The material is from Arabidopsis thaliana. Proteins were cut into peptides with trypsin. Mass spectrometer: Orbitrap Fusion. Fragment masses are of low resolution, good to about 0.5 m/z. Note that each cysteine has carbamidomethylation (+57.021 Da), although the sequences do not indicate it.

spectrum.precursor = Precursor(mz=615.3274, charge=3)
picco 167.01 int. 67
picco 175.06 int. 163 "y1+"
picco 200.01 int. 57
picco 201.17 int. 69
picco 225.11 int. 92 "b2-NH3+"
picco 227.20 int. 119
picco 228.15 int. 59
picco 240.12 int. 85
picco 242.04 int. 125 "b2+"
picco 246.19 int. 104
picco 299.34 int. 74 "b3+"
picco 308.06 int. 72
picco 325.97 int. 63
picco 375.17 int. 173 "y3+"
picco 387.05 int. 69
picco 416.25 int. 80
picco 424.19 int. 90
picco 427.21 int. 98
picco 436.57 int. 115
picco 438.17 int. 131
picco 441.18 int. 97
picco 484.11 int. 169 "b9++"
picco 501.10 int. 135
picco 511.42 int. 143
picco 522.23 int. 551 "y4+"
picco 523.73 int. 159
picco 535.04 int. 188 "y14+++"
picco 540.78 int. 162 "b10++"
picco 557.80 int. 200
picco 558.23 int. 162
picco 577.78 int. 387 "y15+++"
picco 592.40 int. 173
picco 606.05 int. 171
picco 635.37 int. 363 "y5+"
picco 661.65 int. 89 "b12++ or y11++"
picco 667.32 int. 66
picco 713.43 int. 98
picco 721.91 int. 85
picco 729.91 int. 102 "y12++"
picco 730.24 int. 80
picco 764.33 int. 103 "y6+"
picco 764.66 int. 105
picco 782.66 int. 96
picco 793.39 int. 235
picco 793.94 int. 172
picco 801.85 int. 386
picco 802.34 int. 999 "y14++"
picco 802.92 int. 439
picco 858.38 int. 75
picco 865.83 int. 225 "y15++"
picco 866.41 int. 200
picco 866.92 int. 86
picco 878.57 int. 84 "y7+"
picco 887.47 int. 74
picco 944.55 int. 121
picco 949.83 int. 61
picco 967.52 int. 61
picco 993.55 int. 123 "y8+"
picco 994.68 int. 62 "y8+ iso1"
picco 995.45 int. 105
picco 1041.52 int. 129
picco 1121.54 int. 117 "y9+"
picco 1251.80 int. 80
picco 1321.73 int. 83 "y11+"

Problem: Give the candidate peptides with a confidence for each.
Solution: LKGSHAEKDNELFSLR
ID confidence: 0.99

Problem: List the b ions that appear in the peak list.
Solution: b2, b3, b9 and b10.

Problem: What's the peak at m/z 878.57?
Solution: The peak at m/z 878.57 belongs to y7+, i.e. the last 7 residues (NELFSLR), charge 1+.

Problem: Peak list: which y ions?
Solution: y1, y3, y4, y5, y6, y7, y8, y9, y11, y12, y14 and y15.